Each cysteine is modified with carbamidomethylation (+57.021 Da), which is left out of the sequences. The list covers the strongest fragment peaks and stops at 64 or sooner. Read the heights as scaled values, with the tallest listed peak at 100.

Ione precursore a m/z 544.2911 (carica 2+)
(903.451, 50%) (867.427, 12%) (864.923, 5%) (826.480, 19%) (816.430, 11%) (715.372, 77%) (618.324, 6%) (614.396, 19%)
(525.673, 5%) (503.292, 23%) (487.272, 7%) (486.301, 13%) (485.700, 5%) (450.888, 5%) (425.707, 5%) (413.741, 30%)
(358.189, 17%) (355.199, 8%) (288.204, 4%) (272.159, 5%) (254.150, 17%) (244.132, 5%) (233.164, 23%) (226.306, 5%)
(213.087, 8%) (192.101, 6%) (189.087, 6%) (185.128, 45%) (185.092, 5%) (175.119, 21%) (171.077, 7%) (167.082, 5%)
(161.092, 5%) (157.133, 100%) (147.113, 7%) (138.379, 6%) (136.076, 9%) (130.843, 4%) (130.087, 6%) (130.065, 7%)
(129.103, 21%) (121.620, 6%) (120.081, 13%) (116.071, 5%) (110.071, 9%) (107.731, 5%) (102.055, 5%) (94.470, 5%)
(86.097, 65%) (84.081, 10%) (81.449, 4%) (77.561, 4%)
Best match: ALSTPDNTIR
Confidence: high, 99%
Also possible: nothing close
Modifications: none | Chemical formula: C45H78N14O17 | Calculated mass: 1086.5669 Da | Mass error: +0.7 ppm | Bond coverage: 7 of 9 | Source protein: Importin N-terminal domain-containing protein (ASPBRDRAFT_56481, A0A1L9UGB0) | Protein positions: 18-27 | Organism: Aspergillus brasiliensis | Neutral mass: 1086.568 Da
Peak identities:
ion	m/z
immonium L/I	86.097
a2	157.133
int(ST-CO)	161.092
int(ST-H2O)	171.077
y1	175.119
int(PD-CO)	185.092
b2	185.128
int(ST)	189.087
int(PD)	213.087
b3-H2O	254.150
b3	272.159
y2	288.204
b4-H2O	355.199
y6 2+	358.189
y4	503.292
y5	618.324
y6	715.372
y7	816.430
y8	903.451

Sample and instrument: Derived from Aspergillus brasiliensis CBS 101740. Conditions of this sample: strain: CBS 101740; material: conidia; treatment: untreated control; dose: 0 J/cm2. Enzyme: trypsin. MS/MS acquired on Q Exactive HF.